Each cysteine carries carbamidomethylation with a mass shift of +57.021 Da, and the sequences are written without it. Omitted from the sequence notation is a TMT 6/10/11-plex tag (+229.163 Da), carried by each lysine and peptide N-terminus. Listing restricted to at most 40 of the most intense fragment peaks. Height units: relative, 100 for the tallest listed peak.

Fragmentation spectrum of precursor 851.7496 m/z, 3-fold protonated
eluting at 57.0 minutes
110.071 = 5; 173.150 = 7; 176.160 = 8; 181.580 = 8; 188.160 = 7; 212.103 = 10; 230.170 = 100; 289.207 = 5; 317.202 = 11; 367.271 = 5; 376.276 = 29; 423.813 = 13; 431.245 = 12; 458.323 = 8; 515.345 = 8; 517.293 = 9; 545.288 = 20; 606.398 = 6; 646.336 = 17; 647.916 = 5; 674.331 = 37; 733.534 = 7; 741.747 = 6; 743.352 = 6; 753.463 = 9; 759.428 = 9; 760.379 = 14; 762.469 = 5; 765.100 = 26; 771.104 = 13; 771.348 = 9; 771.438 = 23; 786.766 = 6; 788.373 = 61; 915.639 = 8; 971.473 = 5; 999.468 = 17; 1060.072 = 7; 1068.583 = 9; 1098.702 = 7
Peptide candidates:
1. SNNENPNM[Oxidation]LS[Phospho]NS[Phospho]LKK (almost certain)
PTMs: oxidation on M8, phosphorylation on S10 and phosphorylation on S12 | Calculated monoisotopic mass: 2552.2316 Da | Error: -1.8 ppm | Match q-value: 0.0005 | Source protein: CCAAT-box DNA binding protein subunit B (PF3D7_0618000, C6KT20) | Residues: 90-104 | Protein's organism: Plasmodium falciparum | Measured neutral mass: 2552.227 Da | Residues the ladder does not order: P6-N7, M8-S12
Peak assignments: 212.103: int(NP), 230.170: intact tag, 289.207: a1, 317.202: b1, 367.271: y2^2, 376.276: y1, 423.813: y3^2, 431.245: b2, 458.323: y4-H3PO4^2, 515.345: y5-H3PO4^2, 517.293: a3, 545.288: b3, 646.336: a4, 674.331: b4, 733.534: y2, 760.379: a5, 771.348: b5-NH3, 788.373: b5, 915.639: y4-H3PO4, 971.473: a7, 999.468: b7

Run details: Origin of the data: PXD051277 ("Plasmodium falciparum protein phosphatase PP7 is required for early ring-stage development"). The sample was obtained from Plasmodium falciparum 3D7. The sample: strain: 3D7 DiCre PP7-HA:loxP; material: schizonts (saponin-lysed parasite pellet); medium: RPMI 1640 with Albumax II in human erythrocytes; extract: SMOAC phosphopeptide enrichment, basic reversed-phase fractionation; tmt channels: vehicle (DMSO) vs rapamycin-induced PP7 disruption, 5 each; fraction: fraction 4. Cleaved with trypsin. MS instrument: Orbitrap Eclipse | fragmentation: HCD.